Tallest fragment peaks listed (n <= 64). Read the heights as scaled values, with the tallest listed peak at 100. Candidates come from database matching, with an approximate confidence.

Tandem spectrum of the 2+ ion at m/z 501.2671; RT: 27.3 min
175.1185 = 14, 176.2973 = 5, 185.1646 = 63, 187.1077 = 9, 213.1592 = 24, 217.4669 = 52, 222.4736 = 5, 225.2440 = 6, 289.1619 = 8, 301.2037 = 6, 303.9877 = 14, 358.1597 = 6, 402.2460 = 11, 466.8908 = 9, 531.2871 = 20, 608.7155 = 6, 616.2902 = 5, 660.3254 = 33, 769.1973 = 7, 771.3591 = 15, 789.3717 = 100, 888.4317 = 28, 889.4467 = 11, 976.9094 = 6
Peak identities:
y1 +R: 175.1185
y2 +N: 289.1619
y3 +I: 402.2460
y4 +E: 531.2871
y5 +E: 660.3254
y7 +LD: 888.4317
int LDE: 358.1597
Assignment: LLDEEINR
Posterior probability: 0.98
PTMs: none; Theoretical neutral mass: 1000.5189 Da; Explained intensity: 26%; Bonds covered: 6 of 7; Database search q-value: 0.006; Source protein: Protein quaking-A (qkia, Q6P0D0); Taxon: Danio rerio

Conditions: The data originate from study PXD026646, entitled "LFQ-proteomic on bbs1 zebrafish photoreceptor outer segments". The sample was prepared from Danio rerio. The sample: material: photoreceptor outer segments (retina); genotype: wild type sibling; time: adult, 5 months; extract: sucrose gradient enriched outer segments. Protein digestion was performed with trypsin. Fragmentation was carried out by HCD, with Q Exactive HF as the instrument.